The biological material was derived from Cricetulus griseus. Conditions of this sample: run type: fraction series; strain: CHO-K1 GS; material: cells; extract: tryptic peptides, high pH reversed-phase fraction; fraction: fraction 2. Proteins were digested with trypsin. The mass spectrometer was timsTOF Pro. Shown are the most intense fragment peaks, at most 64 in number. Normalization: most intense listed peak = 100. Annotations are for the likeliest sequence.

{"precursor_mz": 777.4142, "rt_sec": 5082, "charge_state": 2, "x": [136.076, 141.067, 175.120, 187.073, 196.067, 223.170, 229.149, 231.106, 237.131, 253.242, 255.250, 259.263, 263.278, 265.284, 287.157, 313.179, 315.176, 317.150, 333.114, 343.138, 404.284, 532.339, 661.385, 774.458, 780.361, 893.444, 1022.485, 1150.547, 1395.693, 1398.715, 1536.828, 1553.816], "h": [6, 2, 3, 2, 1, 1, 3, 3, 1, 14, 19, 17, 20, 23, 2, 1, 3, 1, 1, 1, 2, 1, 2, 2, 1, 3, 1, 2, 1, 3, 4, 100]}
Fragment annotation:
175.120 → y1 +R
780.361 → y7
893.444 → y8 +L
1022.485 → y9 +E
1150.547 → y10 +Q
404.284 → b1 +(tmtpro)-V
532.339 → b2 +Q
661.385 → b3 +E
774.458 → b4 +L
1553.816 → parent
136.076 → imm(Y)
Proposed peptide: (tmtpro)-VQELYAAGENR
Certainty: 0.90
Close rivals: none
Modifications: a TMTpro tag on the N-terminus; Chemical formula: C61[13C]7H109N17[15N]2O22; Theoretical neutral mass: 1552.8170 Da; Error: -2.0 ppm; Protein's organism: Cricetulus griseus; Termini: one end was not made by the enzyme; Order taken from the database: Y5-N10